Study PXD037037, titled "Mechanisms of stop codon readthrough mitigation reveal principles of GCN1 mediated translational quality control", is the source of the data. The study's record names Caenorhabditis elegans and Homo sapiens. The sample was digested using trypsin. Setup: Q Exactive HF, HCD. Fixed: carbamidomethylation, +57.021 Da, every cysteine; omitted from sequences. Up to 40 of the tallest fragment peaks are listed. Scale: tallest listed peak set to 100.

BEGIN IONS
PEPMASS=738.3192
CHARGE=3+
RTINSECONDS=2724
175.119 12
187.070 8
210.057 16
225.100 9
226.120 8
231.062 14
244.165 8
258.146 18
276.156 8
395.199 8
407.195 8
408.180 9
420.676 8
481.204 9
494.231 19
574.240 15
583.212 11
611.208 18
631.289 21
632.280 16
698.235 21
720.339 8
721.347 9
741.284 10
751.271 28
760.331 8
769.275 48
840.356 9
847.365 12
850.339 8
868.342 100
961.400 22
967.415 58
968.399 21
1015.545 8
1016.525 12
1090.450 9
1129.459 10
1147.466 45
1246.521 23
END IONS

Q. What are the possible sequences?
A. DDDQHSAVVVGENSEHSMEK
Confidence: 0.99
Other candidates: none

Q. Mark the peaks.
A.
276.16  y2
407.20  y3
494.23  y4
631.29  y5
760.33  y6
847.37  y7
961.40  y8
481.20  y8++
1090.45  y9
1147.47  y10
574.24  y10++
231.06  b2
611.21  b5
698.24  b6
769.28  b7
868.34  b8
967.42  b9
258.15  y2-H2O
1129.46  y10-H2O
751.27  b7-H2O
850.34  b8-H2O
583.21  a5
741.28  a7
840.36  a8
187.07  internal GE
225.10  internal HS

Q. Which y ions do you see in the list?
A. y2, y3, y4, y5, y6, y7, y8, y9 and y10.

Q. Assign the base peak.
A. What appears at m/z 868.342 is b8, namely the first 8 residues (DDDQHSAV), charge 1+.

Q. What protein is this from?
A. Multidrug resistance-associated protein 5 (mrp-5, G5EE72, Caenorhabditis elegans), residues 1352 to 1371.